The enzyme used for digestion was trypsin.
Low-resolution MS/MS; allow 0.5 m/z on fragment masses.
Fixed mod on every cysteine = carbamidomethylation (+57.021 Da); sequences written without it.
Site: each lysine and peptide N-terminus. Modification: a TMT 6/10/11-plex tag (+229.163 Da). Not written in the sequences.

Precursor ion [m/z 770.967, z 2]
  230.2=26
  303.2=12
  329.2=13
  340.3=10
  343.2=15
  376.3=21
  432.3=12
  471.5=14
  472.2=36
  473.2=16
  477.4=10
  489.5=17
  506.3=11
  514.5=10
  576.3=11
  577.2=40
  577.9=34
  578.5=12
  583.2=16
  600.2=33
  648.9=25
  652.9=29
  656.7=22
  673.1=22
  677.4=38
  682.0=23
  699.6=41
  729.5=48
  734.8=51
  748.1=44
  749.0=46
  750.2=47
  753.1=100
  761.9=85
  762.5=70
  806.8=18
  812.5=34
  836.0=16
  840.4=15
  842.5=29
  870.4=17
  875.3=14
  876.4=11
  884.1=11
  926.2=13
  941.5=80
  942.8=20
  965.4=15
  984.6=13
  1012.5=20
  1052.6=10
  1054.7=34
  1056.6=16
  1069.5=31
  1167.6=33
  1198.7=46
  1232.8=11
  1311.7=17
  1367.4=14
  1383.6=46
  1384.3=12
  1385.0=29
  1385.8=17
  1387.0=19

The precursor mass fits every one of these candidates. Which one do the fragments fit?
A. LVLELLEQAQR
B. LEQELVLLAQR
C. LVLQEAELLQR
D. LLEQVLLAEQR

LEQELVLLAQR, option B.

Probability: 0.99
Ions assigned: 303.2 y2 | 343.2 b1 | 471.5 y8²⁺ | 472.2 b2 | 583.2 b3-NH3 | 600.2 y5 or b3 | 699.6 y6 | 729.5 b4 | 761.9 prec-H2O²⁺ | 812.5 y7 | 842.5 b5 | 941.5 y8 | 1052.6 y9-NH3 | 1054.7 b7 | 1069.5 y9 | 1167.6 b8 | 1198.7 y10